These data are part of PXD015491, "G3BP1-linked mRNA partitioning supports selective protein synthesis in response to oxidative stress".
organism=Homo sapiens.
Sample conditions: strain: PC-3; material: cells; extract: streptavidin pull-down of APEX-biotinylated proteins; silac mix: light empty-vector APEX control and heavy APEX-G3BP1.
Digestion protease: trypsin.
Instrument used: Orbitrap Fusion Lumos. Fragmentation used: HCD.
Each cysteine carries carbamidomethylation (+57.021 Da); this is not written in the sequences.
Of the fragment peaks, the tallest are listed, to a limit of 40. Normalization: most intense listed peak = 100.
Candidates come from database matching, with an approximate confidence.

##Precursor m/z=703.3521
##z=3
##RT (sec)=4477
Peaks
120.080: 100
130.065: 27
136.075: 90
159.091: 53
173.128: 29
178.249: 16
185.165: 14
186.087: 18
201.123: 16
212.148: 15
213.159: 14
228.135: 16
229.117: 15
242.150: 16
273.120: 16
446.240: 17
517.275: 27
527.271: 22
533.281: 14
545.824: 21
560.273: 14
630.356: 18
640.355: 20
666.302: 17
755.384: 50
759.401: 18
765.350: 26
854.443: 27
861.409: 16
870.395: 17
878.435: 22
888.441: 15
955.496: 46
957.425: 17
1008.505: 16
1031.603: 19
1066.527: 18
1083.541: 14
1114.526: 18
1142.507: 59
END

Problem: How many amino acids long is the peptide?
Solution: Peptide length = 18 residues.

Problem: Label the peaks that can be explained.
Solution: 212.148 (y2 +GK(+8)), 527.271 (y4 +WE), 640.355 (y5 +L), 755.384 (y6 +D), 854.443 (y7 +V), 955.496 (y8 +T), 1083.541 (y9 +Q), 765.350 (b7), 878.435 (b8 +I), 1066.527 (y9-NH3), 533.281 (y9-H2O++), 861.409 (b8-NH3), 173.128 (int. TV-CO), 201.123 (int. TV), 228.135 (int. IN), 229.117 (int. DI), 120.080 (F immonium), 136.075 (Y immonium), 159.091 (W immonium)

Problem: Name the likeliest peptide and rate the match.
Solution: YGINTTDIFQTVDLWEGK(+8) (secure)

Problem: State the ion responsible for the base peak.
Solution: At m/z 120.080: F immonium, corresponding to the immonium ion of phenylalanine.

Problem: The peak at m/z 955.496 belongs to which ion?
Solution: For m/z 955.496, the assignment is y8: the last 8 residues (TVDLWEGK), charge 1+.